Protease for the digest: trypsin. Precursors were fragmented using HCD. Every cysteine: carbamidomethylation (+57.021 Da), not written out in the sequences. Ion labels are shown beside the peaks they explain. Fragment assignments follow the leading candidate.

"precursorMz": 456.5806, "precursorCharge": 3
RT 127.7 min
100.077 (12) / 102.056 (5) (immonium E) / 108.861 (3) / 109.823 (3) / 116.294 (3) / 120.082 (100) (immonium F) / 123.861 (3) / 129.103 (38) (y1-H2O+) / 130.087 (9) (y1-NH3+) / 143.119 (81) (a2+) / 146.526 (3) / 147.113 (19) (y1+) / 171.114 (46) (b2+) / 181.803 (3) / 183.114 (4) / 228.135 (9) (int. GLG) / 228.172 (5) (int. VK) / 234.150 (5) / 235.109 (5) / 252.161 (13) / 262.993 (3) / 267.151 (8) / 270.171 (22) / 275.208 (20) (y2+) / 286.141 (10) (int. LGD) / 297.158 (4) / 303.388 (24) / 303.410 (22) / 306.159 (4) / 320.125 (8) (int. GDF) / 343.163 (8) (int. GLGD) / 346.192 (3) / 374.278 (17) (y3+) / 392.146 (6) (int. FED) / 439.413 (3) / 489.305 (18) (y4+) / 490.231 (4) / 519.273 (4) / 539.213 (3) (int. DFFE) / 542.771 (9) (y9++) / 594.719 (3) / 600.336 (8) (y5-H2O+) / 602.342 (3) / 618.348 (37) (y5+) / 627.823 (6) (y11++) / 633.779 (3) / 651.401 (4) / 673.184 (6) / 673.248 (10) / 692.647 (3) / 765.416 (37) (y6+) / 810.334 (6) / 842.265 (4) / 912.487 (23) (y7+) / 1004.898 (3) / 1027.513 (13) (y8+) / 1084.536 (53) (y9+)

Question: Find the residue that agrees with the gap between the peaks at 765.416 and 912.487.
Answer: The gap amounts to 147.071; the matching residue is phenylalanine (F) at residue mass 147.068.

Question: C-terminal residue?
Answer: K, lysine.

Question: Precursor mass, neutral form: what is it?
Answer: 1366.720 Da; that is (m/z − 1.00728) times 3.

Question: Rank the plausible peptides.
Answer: LGLGDFFEDVKK (very high, 99%)

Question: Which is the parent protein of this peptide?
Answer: Pyruvate carboxylase (Pcb, Q0E9E2), residues 900 to 911; it is shared, with other genes numbering 1.

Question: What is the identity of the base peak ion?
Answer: It is immonium F at m/z 120.082: the immonium ion of phenylalanine.

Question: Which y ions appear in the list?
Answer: y1, y2, y3, y4, y5, y6, y7, y8, y9 and y11.

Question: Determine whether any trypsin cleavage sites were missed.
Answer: Cleavage was missed after K11, for a total of 1.